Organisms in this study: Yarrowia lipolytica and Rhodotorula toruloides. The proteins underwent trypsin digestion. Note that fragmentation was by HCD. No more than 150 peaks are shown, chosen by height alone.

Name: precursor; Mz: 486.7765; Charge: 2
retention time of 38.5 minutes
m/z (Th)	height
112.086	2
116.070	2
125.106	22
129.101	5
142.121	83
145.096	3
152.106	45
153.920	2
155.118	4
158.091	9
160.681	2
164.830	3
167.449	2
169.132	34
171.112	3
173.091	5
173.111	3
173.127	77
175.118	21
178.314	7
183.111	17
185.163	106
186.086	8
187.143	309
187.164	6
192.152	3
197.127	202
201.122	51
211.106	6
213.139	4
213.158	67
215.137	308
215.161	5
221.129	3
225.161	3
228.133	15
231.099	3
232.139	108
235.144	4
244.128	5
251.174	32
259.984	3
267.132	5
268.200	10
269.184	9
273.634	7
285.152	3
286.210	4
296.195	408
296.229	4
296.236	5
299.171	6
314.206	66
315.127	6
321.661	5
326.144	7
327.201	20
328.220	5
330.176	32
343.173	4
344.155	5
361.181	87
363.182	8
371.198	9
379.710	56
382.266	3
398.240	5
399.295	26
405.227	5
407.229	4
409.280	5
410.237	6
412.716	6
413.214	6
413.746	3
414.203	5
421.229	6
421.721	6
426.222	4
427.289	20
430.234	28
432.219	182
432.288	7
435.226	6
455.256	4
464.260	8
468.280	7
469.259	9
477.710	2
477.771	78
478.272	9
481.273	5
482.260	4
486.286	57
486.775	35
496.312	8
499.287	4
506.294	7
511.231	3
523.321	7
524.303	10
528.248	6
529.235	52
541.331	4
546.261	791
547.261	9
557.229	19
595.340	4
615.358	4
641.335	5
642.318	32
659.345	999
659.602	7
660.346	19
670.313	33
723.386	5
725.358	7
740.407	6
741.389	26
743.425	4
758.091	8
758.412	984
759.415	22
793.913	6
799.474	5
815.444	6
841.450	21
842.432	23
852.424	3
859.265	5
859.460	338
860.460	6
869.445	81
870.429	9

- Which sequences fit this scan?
  LTVLNAEGR
ID confidence: 99%
Other possibilities: none found

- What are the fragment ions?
  175.118: y1 | 232.139: y2 | 361.181: y3 | 432.219: y4 | 546.261: y5 | 273.634: y5²⁺ | 659.345: y6 | 330.176: y6²⁺ | 758.412: y7 | 379.710: y7²⁺ | 859.460: y8 | 430.234: y8²⁺ | 215.137: b2 | 314.206: b3 | 427.289: b4 | 541.331: b5 | 158.091: y1-NH3 | 343.173: y3-H2O | 344.155: y3-NH3 | 414.203: y4-H2O | 528.248: y5-H2O | 529.235: y5-NH3 | 641.335: y6-H2O | 642.318: y6-NH3 | 321.661: y6-NH3²⁺ | 740.407: y7-H2O | 741.389: y7-NH3 | 371.198: y7-NH3²⁺ | 841.450: y8-H2O | 842.432: y8-NH3 | 421.229: y8-H2O²⁺ | 421.721: y8-NH3²⁺ | 197.127: b2-H2O | 296.195: b3-H2O | 409.280: b4-H2O | 523.321: b5-H2O | 524.303: b5-NH3 | 595.340: b6-NH3 | 187.143: a2 | 286.210: a3 | 399.295: a4 | 477.771: precursor-H2O²⁺ | 486.775: precursor²⁺ | 173.127: internal TV-CO | 183.111: internal TV-H2O | 185.163: internal VL-CO | 186.086: internal NA | 201.122: internal TV | 213.158: internal VL | 228.133: internal LN | 299.171: internal LNA | 315.127: internal NAE | 327.201: internal VLN | 398.240: internal VLNA | 112.086: immonium R-NH3 | 478.272: precursor-H2O²⁺ M+1 | 547.261: y5 M+1 | 660.346: y6 M+1 | 759.415: y7 M+1 | 860.460: y8 M+1

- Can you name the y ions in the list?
  y1, y2, y3, y4, y5, y6, y7 and y8.

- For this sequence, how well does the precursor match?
  Referenced to the computed m/z of 486.7773, the error is -1.6 ppm.

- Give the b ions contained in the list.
  b2, b3, b4 and b5.

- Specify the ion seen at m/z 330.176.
  For m/z 330.176, the assignment is y6²⁺: the last 6 residues (LNAEGR), charge 2+.